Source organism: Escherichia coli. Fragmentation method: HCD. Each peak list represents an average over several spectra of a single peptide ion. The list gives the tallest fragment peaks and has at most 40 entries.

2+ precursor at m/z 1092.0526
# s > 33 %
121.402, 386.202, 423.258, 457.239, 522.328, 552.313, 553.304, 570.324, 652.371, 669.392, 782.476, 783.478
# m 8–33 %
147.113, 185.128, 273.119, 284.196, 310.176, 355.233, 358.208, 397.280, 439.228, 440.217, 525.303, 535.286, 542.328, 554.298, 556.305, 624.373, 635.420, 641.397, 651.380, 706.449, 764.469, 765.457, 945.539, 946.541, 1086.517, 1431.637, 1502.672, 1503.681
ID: ALVAVNLASEEPYHN(+0.98)ALNEK (0.80) / ALVAVNLASEEPYHNALN(+0.98)EK (0.10)
Positional isomers that this scan does not fully resolve.
Taxon: Escherichia coli
Ions assigned, assuming the first: 147.113 (y1) | 185.128 (b2) | 284.196 (b3) | 355.233 (b4) | 556.305 (y5-H2O) | 1086.517 (y9) | 1431.637 (y12) | 1502.672 (y13) | 1503.681 (y13 isotope)